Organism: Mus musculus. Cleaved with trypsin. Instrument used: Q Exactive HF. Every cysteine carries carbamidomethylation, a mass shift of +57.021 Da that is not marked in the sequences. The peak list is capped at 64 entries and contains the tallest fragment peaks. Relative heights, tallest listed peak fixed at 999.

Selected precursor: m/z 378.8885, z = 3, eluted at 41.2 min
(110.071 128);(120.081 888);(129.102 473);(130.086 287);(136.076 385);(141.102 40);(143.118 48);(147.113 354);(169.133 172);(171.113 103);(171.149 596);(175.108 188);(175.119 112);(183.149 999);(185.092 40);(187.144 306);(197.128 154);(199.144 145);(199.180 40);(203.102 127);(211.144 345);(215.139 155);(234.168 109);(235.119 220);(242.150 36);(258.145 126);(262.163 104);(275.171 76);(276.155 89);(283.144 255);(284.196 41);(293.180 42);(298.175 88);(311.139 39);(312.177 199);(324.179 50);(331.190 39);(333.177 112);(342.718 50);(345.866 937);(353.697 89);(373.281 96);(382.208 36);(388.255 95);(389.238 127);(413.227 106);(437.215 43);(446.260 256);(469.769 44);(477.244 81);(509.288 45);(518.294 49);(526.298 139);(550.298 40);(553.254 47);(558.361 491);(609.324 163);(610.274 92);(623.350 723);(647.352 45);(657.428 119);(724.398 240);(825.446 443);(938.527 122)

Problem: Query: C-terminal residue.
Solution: Lysine, i.e. K.

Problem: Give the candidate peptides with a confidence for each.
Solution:
1) VPLTTPHLEK (99%)

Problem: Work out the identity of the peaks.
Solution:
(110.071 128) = Imm-H;(120.081 888) = unassigned;(129.102 473) = y1-H2O;(130.086 287) = y1-NH3;(136.076 385) = unassigned;(141.102 40) = unassigned;(143.118 48) = unassigned;(147.113 354) = y1;(169.133 172) = a2;(171.113 103) = unassigned;(171.149 596) = unassigned;(175.108 188) = unassigned;(175.119 112) = unassigned;(183.149 999) = unassigned;(185.092 40) = unassigned;(187.144 306) = unassigned;(197.128 154) = b2;(199.144 145) = unassigned;(199.180 40) = unassigned;(203.102 127) = unassigned;(211.144 345) = unassigned;(215.139 155) = unassigned;(234.168 109) = unassigned;(235.119 220) = unassigned;(242.150 36) = unassigned;(258.145 126) = y2-H2O;(262.163 104) = unassigned;(275.171 76) = unassigned;(276.155 89) = y2;(283.144 255) = unassigned;(284.196 41) = unassigned;(293.180 42) = unassigned;(298.175 88) = unassigned;(311.139 39) = unassigned;(312.177 199) = y5++;(324.179 50) = unassigned;(331.190 39) = unassigned;(333.177 112) = unassigned;(342.718 50) = unassigned;(345.866 937) = y9+++;(353.697 89) = y6-H2O++;(373.281 96) = unassigned;(382.208 36) = unassigned;(388.255 95) = unassigned;(389.238 127) = y3;(413.227 106) = y7++;(437.215 43) = int(TTPH);(446.260 256) = unassigned;(469.769 44) = y8++;(477.244 81) = int(PHLE);(509.288 45) = y9-H2O++;(518.294 49) = y9++;(526.298 139) = y4;(550.298 40) = unassigned;(553.254 47) = unassigned;(558.361 491) = unassigned;(609.324 163) = unassigned;(610.274 92) = unassigned;(623.350 723) = y5;(647.352 45) = int(PLTTPH);(657.428 119) = unassigned;(724.398 240) = y6;(825.446 443) = y7;(938.527 122) = y8